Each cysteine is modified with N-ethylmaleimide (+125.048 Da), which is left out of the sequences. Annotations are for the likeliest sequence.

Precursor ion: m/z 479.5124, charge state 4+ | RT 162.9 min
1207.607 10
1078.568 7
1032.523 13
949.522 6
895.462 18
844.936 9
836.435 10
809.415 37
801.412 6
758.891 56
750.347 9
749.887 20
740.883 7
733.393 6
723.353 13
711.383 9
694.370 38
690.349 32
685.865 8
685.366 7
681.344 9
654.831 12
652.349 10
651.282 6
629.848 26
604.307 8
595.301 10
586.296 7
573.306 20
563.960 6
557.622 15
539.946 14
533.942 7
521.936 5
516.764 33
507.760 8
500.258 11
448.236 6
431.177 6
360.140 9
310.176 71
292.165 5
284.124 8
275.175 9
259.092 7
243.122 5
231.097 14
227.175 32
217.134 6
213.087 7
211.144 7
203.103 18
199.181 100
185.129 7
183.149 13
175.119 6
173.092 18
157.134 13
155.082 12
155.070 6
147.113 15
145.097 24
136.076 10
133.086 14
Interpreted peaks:
199.181  a2
310.176  y2
758.891  y12²⁺
694.370  y11²⁺
809.415  y13²⁺
516.764  y8²⁺
227.175  b2
629.848  y10²⁺
145.097  int(AT-CO)
749.887  y12-H2O²⁺
573.306  y9²⁺
173.092  int(AT)
203.103  int(TE-CO)
895.462  y7
147.113  y1
539.946  y13³⁺
231.097  int(TE)
1032.523  y8
157.134  int(LA-CO)
155.082  int(AT-H2O)
136.076  immonium Y
360.140  int(TEE)
844.936  y14²⁺
685.865  y11-H2O²⁺ isotope
507.760  y8-H2O²⁺
185.129  int(LA)
259.092  int(EE)
213.087  int(TE-H2O)
685.366  y11-H2O²⁺
448.236  y7²⁺
431.177  int(ATEE)
292.165  y2-H2O
First choice: LLATEELLHSLRNDYK
ID confidence: 0.99
Modifications: none
Monoisotopic mass: 1914.0211 Da
Precursor error: -0.3 ppm
Share of listed intensity explained: 70%
Bond coverage: 10 of 15
Protein match: Golgin-245 (Golgin245, Q9W1R3)
Location: 523-538

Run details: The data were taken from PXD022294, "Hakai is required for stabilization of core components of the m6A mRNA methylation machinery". The sample is from Drosophila melanogaster. Sample details: strain: S2R+; material: cells; genotype: control knockdown (lacZ dsRNA). The enzyme used for digestion was trypsin. MS2 spectra: HCD, acquired on Q Exactive Plus.